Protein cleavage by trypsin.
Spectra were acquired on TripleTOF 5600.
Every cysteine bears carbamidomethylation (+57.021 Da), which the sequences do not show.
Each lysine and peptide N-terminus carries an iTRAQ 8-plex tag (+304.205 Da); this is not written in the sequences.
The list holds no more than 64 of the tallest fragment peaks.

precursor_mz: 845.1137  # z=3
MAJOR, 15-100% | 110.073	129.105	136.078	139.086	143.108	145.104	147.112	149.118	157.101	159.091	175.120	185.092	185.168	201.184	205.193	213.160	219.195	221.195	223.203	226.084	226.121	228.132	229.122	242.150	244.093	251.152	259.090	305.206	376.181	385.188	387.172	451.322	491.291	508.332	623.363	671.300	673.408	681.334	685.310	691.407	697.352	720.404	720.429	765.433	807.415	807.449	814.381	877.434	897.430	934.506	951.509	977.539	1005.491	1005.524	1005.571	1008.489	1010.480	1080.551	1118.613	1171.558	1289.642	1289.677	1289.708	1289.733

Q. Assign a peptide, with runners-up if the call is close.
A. WTVGEGALNEFAFSPDGK (confidence 0.90)

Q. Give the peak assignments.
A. 451.32 [y1] | 508.33 [y2] | 623.36 [y3] | 720.43 [y4] | 807.45 [y5] | 491.29 [b1] | 691.41 [b3] | 934.51 [b6] | 1005.52 [b7] | 1118.61 [b8] | 673.41 [b3-H2O] | 977.54 [a7] | 226.08 [int. GEG-H2O] | 242.15 [int. GAL] | 244.09 [int. GEG] | 159.09 [Imm-W]